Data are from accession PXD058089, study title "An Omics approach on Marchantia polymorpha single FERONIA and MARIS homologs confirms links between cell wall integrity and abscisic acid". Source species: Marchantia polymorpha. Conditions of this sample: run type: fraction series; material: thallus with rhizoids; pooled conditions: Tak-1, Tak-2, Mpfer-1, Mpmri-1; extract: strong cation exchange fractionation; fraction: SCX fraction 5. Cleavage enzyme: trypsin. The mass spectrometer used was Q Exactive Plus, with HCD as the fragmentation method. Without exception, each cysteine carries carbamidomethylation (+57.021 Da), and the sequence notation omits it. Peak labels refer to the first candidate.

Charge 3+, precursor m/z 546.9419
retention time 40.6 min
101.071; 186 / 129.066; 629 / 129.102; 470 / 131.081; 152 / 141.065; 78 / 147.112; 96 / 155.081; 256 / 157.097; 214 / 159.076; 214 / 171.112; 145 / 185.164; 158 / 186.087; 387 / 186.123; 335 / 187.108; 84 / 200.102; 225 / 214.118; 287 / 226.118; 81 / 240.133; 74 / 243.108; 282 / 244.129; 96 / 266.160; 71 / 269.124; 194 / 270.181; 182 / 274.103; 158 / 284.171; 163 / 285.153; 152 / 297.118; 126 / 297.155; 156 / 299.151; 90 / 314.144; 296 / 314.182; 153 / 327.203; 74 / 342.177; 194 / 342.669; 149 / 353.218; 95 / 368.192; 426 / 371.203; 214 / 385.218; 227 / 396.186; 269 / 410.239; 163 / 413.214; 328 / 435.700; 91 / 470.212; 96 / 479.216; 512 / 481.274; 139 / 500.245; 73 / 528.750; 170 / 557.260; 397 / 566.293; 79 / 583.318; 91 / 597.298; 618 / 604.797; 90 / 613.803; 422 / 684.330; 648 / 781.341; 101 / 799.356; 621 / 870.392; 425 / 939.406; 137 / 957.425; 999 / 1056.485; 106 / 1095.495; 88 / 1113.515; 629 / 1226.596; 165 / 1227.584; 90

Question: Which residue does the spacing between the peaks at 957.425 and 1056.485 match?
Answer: Peak-to-peak difference 99.060; matches valine (V), residue mass 99.068.

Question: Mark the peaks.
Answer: 147.112 is y1 +K, 284.171 is y2 +H, 371.203 is y3 +S, 500.245 is y4 +E, 597.298 is y5 +P, 299.151 is y5^2+, 684.330 is y6 +S, 342.669 is y6^2+, 799.356 is y7 +D, 870.392 is y8 +A, 435.700 is y8^2+, 957.425 is y9 +S, 479.216 is y9^2+, 1056.485 is y10 +V, 528.750 is y10^2+, 1113.515 is y11 +G, 557.260 is y11^2+, 1226.596 is y12 +I, 613.803 is y12^2+, 129.066 is b2 +AG, 200.102 is b3 +A, 314.144 is b4 +N, 413.214 is b5 +V, 583.318 is b7 +IG, 129.102 is y1-18, 266.160 is y2-18, 781.341 is y7-18, 939.406 is y9-18, 470.212 is y9-18^2+, 1095.495 is y11-18, 604.797 is y12-18^2+, 297.118 is b4-17, 396.186 is b5-17, 566.293 is b7-17, 101.071 is a2, 385.218 is a5, 131.081 is SA-28 internal, 141.065 is SA-18 internal, 157.097 is GV internal, 159.076 is SA internal, 171.112 is IG internal, 186.087 is AN internal, 186.123 is NV-28 internal, 187.108 is VS internal, 214.118 is NV internal, 226.118 is GVS-18 internal, 243.108 is GAN internal, 244.129 is GVS internal, 270.181 is VIG internal, 274.103 is SAD internal, 285.153 is ANV internal, 327.203 is NVI internal, 342.177 is GANV internal

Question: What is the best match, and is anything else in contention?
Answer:
1) AGANVIGVSADSPESHK, very strong

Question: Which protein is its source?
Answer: thioredoxin-dependent peroxiredoxin (AXG93_4368s2330, A0A176VZF9), residues 128 to 144.

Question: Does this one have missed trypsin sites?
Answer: Missed sites: 0.

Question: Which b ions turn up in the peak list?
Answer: b2, b3, b4, b5 and b7.

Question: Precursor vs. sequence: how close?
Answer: +1.8 ppm, based on a calculated m/z of 546.9409.